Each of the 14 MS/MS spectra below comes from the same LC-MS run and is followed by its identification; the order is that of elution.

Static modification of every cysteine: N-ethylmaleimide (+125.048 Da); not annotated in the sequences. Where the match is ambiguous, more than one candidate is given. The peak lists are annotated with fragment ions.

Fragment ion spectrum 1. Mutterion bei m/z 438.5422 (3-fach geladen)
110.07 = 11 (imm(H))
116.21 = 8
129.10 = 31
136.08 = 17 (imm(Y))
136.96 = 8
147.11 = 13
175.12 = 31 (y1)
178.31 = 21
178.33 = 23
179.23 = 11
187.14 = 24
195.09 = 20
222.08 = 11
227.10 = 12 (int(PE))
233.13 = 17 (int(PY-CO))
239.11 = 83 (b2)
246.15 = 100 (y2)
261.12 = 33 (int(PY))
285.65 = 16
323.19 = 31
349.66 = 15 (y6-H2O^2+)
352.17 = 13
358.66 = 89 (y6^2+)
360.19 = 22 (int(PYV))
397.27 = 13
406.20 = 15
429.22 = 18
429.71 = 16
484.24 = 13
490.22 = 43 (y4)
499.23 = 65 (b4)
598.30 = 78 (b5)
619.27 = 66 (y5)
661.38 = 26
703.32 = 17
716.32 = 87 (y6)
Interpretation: THPYVPEEDAR - firm, 99%

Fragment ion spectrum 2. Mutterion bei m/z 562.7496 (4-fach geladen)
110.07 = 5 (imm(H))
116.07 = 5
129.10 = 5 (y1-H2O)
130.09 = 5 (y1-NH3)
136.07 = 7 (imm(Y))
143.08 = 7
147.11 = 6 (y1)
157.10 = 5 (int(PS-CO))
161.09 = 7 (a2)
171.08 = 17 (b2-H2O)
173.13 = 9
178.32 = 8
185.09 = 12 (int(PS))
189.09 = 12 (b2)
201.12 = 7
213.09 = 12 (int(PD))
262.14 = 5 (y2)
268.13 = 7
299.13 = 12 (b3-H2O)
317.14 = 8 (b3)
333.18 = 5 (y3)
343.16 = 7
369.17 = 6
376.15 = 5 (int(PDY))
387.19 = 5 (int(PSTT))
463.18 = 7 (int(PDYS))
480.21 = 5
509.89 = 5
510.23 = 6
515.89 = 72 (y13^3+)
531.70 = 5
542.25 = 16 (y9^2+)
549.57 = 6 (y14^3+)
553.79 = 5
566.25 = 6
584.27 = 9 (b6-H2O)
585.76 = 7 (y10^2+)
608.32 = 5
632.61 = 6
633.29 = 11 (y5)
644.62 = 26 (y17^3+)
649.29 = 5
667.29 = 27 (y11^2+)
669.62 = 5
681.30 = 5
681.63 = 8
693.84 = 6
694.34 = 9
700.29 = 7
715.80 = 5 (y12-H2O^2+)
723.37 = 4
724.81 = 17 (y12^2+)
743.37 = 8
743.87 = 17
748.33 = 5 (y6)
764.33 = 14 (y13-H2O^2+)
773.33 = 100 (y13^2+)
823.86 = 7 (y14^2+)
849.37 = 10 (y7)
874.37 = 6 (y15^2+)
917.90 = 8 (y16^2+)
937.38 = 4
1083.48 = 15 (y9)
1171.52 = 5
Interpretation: STQPSTTPDYSPHTDHYADK - firm, 99%

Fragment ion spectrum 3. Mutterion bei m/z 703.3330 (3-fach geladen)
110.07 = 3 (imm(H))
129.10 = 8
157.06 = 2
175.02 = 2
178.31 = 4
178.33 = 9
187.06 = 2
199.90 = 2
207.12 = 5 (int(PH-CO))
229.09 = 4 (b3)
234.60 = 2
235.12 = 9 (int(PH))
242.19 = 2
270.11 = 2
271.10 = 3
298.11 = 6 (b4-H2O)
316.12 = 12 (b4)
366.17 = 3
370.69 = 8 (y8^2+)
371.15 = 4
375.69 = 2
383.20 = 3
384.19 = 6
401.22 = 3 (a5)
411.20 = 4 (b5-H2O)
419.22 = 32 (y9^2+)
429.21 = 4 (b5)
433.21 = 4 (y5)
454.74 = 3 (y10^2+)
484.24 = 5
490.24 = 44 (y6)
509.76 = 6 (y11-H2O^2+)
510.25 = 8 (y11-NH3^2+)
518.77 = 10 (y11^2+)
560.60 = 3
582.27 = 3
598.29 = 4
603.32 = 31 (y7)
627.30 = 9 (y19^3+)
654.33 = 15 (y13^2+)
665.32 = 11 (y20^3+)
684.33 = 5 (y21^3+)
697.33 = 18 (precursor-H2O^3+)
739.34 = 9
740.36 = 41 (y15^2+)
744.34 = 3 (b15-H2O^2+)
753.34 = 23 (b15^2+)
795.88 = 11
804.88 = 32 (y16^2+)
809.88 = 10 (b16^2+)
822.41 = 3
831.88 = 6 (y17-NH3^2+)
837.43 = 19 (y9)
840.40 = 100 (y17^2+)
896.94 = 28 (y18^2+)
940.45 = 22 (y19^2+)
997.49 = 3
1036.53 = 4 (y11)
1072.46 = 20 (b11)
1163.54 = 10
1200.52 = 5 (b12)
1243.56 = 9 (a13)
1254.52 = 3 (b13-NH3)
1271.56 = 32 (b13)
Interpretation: GGNSLAEGDRDQAPHLGGGSGR - firm, 99%

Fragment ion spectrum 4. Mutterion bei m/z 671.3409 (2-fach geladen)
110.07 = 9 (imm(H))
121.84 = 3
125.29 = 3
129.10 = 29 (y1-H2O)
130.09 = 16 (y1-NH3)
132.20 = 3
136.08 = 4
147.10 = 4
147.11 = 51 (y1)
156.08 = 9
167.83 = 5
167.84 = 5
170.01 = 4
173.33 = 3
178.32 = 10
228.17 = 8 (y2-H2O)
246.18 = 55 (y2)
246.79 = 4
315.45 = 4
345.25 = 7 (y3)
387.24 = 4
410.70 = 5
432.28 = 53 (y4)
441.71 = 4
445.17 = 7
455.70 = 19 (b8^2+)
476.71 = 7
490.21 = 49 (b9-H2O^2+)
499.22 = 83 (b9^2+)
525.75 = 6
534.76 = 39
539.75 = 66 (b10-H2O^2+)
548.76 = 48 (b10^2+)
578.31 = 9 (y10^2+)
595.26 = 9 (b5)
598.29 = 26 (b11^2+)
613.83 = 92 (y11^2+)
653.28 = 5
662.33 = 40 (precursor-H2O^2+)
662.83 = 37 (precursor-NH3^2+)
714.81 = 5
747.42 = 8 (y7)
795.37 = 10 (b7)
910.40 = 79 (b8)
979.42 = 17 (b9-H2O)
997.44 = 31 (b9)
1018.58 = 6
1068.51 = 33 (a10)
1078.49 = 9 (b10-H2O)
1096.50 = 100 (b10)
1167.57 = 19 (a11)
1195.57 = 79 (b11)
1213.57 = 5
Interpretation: DAHRDSLDSVVK - firm, 99%

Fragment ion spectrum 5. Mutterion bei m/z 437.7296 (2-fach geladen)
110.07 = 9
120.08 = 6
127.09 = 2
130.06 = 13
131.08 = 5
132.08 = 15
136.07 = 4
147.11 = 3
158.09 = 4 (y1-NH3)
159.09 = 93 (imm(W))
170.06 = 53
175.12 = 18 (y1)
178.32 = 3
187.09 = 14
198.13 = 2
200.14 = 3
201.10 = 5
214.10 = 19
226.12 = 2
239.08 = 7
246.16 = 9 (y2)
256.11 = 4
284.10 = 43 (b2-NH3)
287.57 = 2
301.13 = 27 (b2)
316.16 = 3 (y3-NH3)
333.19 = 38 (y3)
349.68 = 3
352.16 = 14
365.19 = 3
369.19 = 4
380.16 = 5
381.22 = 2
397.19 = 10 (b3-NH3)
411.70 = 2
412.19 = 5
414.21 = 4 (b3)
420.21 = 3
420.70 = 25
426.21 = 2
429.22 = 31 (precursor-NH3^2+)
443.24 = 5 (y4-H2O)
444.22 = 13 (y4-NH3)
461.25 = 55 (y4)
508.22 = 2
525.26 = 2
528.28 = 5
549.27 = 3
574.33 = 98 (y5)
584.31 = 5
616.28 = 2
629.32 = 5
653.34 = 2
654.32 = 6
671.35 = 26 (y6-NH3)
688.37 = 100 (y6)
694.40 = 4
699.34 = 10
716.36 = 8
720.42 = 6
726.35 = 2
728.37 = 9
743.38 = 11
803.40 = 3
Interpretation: WNLQSAR - firm, 99%

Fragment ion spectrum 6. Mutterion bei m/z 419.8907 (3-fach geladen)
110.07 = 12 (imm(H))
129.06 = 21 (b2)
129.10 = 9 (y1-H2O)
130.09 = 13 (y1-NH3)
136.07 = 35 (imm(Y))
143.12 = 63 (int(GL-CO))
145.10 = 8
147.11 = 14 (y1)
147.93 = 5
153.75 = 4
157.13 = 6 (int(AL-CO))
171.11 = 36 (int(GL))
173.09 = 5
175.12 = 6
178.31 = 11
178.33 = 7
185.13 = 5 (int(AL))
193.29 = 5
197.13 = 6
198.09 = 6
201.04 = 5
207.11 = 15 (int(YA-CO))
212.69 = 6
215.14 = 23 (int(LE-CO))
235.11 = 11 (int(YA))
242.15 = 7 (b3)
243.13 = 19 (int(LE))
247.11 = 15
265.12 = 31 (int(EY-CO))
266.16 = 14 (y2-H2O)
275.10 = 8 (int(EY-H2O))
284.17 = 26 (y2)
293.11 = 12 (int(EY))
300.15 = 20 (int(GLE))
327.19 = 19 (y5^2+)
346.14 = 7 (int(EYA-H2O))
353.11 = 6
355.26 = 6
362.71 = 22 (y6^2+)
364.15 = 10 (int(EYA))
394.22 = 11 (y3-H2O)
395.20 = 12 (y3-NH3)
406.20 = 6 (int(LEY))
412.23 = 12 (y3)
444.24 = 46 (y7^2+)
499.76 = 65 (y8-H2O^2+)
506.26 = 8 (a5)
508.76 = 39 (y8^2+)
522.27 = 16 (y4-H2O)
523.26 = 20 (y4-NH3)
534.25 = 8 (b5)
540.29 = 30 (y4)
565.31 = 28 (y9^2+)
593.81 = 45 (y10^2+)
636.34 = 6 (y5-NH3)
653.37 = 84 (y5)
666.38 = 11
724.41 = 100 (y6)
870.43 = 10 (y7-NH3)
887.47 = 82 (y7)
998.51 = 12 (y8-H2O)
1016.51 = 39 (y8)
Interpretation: AGLEYALQQHK - firm, 99%

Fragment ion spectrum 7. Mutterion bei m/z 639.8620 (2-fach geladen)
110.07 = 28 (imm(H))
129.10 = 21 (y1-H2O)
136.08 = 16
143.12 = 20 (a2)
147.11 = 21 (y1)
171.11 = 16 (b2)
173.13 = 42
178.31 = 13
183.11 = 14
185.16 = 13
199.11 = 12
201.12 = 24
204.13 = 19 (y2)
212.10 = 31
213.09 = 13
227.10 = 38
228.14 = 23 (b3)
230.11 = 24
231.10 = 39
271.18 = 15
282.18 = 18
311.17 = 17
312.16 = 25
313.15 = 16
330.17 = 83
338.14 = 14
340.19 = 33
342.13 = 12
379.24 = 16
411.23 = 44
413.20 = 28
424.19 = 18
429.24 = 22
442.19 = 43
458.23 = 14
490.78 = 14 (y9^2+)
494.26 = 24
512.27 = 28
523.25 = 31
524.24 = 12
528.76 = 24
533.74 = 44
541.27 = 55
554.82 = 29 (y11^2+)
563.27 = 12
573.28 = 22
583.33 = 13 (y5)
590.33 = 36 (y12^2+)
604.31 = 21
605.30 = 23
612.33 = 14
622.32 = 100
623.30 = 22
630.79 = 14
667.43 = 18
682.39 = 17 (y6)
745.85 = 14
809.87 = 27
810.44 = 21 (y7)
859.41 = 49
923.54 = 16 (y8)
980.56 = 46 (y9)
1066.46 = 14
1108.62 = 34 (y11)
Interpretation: VAGAGLQVEHLGK - firm, 99%

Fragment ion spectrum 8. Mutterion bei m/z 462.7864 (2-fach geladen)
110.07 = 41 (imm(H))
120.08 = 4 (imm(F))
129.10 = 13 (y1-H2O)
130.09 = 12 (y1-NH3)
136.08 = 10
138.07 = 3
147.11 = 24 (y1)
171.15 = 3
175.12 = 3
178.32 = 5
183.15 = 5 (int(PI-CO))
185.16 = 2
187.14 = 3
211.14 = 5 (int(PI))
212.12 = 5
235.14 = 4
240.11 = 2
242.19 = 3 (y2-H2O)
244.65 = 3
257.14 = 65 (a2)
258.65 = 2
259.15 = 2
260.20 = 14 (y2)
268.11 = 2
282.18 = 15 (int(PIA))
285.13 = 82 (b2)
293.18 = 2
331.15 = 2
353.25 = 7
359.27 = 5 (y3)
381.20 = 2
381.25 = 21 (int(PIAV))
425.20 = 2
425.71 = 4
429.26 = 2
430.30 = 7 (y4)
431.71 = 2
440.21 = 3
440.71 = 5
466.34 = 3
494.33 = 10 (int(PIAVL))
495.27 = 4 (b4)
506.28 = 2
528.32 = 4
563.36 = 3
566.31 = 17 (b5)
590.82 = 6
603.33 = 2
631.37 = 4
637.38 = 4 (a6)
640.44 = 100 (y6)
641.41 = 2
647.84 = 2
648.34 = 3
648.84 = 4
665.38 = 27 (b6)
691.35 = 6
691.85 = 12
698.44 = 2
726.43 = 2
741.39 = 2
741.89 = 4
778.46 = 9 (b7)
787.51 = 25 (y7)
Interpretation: HFPIAVLK - firm, 99%

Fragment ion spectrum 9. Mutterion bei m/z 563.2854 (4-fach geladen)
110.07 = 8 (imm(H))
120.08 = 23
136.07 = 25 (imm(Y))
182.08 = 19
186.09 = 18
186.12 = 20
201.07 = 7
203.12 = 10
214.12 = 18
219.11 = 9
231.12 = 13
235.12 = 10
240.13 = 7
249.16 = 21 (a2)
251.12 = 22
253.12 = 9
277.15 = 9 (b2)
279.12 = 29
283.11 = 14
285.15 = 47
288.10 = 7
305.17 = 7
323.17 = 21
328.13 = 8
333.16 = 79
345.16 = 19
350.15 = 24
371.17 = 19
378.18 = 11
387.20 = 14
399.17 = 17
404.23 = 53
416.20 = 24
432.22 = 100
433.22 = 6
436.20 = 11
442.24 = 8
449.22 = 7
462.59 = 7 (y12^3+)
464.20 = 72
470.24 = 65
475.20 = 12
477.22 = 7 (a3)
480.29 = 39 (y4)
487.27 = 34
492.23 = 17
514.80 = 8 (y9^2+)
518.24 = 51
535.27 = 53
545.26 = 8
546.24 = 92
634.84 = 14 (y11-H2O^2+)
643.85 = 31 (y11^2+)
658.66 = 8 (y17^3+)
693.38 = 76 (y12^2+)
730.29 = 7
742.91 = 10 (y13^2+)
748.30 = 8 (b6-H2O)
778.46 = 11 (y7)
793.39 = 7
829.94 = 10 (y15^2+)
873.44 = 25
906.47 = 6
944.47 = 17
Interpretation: LYCSSSVVEEHLNALPHVK - good, 90%

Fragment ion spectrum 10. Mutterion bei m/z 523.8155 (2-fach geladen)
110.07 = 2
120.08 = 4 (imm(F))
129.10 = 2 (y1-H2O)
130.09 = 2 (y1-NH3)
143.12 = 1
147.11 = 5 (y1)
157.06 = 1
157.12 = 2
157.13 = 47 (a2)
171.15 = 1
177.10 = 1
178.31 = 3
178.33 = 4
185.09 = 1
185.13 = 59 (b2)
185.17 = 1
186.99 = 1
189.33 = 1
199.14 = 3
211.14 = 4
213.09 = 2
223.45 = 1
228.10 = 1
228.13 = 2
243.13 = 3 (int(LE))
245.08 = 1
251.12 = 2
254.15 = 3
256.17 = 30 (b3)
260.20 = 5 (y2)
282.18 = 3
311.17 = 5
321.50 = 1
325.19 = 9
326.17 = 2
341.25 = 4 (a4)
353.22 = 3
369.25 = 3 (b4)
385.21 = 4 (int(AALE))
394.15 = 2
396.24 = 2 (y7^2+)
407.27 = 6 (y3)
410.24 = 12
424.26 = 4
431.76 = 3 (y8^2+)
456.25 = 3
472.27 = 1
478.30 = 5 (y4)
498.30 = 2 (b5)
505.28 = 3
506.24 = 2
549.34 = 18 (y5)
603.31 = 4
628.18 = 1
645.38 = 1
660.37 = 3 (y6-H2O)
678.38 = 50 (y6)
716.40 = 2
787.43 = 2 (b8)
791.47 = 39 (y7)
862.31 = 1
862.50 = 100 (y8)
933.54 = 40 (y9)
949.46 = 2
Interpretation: LAALEAAFLK - firm, 99%

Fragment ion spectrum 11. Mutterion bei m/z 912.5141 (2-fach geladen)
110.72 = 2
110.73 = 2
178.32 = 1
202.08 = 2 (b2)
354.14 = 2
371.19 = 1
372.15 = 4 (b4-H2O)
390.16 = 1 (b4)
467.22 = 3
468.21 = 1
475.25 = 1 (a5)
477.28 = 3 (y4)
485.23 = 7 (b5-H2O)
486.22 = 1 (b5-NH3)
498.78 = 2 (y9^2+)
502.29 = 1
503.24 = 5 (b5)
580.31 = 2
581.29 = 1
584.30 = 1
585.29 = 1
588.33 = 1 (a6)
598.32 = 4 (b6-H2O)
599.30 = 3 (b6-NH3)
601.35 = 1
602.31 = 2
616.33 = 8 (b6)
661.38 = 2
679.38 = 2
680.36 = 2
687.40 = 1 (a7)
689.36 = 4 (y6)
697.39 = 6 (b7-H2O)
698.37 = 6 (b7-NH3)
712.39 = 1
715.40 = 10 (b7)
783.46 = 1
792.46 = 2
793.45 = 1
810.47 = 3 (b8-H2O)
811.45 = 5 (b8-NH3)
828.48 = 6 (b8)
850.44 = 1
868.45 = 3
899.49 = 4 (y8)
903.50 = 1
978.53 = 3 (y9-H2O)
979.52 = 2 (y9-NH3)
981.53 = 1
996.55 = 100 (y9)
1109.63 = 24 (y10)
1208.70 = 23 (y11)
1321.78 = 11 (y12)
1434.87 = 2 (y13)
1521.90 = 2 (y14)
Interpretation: NSTSLIVLPPLPDSSRK - firm, 99%

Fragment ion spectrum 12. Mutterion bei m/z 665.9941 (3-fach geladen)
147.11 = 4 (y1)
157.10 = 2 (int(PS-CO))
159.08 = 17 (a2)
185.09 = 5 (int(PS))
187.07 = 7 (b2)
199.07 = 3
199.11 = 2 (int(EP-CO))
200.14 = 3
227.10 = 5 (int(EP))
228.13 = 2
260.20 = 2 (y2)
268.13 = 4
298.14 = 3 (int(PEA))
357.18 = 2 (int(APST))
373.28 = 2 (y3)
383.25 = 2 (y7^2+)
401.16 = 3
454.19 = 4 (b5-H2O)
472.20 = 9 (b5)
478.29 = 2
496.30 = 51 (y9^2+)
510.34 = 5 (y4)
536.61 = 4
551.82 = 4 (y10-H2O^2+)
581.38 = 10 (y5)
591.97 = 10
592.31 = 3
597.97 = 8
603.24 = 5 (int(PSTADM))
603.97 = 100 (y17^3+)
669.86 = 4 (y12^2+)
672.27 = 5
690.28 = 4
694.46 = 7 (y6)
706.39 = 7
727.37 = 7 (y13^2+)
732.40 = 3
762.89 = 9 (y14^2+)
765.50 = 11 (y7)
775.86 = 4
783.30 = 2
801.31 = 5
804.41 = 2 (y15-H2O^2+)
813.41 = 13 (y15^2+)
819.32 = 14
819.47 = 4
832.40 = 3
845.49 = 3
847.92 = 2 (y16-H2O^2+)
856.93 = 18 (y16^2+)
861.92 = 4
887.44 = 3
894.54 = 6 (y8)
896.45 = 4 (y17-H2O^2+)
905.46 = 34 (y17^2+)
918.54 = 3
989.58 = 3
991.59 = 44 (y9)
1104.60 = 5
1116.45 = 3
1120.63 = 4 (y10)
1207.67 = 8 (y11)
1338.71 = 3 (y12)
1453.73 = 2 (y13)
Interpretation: DAPSTADMSEPEAIAHLLK - firm, 99%

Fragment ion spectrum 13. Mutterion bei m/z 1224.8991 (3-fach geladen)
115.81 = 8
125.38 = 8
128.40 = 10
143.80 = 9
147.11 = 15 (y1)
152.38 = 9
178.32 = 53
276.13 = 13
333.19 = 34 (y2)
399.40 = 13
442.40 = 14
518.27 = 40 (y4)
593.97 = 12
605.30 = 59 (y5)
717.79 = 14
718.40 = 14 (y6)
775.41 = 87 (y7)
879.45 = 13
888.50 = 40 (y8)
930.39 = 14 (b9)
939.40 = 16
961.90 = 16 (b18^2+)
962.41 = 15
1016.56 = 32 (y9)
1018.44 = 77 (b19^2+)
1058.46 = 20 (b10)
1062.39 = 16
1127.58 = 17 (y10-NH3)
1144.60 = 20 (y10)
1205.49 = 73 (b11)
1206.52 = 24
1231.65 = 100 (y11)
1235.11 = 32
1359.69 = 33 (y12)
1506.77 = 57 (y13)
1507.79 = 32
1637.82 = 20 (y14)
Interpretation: ASDSGVFEHQM(+15.99)PGGQYTNLMFQSQQLGLSGQWK - firm, 99%

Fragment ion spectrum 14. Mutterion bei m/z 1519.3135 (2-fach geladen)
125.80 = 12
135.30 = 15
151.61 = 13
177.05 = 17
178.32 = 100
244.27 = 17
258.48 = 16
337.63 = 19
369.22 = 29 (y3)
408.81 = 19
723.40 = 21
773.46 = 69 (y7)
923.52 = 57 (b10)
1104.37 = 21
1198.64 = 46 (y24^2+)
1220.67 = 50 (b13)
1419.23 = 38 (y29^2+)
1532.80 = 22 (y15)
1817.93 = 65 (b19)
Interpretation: SLPLGSSPALPSLPTSPQSTSSTAPPPLPPR - good, 90%

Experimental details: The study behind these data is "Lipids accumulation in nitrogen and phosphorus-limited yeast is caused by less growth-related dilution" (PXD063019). The study covers Yarrowia lipolytica and Rhodotorula toruloides. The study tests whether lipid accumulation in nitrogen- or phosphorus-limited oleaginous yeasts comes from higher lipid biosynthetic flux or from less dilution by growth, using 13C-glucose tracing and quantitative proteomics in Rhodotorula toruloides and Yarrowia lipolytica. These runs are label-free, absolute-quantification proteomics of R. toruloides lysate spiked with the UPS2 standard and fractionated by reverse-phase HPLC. The sample: strain: IFO0880; material: cells; method: label-free data-dependent acquisition, Orbitrap Fusion Lumos. enzyme=trypsin. Method used for fragmentation: HCD.